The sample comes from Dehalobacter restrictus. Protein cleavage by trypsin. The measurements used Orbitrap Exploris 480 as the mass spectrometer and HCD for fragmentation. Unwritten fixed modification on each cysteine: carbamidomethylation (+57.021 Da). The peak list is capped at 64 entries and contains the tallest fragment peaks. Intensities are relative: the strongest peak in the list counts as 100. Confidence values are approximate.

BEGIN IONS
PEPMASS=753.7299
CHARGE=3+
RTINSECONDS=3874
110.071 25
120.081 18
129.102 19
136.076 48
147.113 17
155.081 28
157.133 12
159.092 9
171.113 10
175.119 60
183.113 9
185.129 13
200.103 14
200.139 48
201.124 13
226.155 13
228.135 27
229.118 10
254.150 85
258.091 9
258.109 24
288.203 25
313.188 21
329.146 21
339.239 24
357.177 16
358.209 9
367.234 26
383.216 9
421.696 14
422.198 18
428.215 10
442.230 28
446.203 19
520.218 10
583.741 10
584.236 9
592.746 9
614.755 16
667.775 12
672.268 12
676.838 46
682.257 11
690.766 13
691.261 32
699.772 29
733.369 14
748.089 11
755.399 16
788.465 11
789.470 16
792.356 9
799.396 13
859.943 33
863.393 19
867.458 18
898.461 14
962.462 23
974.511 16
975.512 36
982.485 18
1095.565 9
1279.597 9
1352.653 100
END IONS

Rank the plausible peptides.
IAQEVPGVLPCIDFSHLHAR
Confidence in the match: 99%
Other contenders: none in contention

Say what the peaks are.
Imm-H 110.071
Imm-F 120.081
a_2 157.133
y_1 175.119
b_2 185.129
int. VPG 254.150
b_3 313.188
int. AQE 329.146
int. QEV 357.177
int. PGVL 367.234
y_3 383.216
int. AQEV 428.215
b_4 442.230
y_12(2+) 733.369
y_15(2+) 859.943
y_7 867.458
y_8 982.485
y_9 1095.565
y_11 1352.653

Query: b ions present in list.
b2, b3 and b4.

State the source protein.
TIM barrel protein (GQ588_05745, A0A857DIL8), residues 162 to 181.

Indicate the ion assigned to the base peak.
Ion y_11 is the peak at m/z 1352.653: the last 11 residues (PCIDFSHLHAR), charge 1+.